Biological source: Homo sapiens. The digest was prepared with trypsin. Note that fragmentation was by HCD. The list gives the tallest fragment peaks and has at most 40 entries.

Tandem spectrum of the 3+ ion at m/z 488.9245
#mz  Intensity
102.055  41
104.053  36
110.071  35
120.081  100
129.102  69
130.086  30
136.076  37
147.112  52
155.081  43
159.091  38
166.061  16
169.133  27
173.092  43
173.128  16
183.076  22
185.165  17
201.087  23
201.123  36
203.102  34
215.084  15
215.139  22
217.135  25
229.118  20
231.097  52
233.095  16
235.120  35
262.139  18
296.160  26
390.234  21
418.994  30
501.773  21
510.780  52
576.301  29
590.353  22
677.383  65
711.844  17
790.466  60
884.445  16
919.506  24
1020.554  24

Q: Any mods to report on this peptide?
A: No reportable modification.

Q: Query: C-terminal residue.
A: K (lysine).

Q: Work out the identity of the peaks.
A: y1 = 147.112, y2 = 262.139, y3 = 390.234, y5 = 590.353, y6 = 677.383, y7 = 790.466, y8 = 919.506, y9 = 1020.554, y9(2+) = 510.780, y10(2+) = 576.301, b2 = 201.087, y1-18 = 129.102, y1-17 = 130.086, y9-18(2+) = 501.773, b2-18 = 183.076, b3-18 = 296.160, a1 = 102.055, a2 = 173.092, LS-28 internal = 173.128, LS internal = 201.123, TE-28 internal = 203.102, MT-18 internal = 215.084, TE internal = 231.097, MT internal = 233.095, Imm-M = 104.053

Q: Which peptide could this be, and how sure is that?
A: EALMTELSTVKDK
ID confidence: 0.99
Competing matches: none in contention

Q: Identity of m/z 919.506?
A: m/z 919.506, ion y8, the last 8 residues (ELSTVKDK), charge 1+.

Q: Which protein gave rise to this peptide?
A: Early endosome antigen 1 (EEA1, Q15075), residues 849 to 861.

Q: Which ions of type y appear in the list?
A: y1, y2, y3, y5, y6, y7, y8, y9 and y10.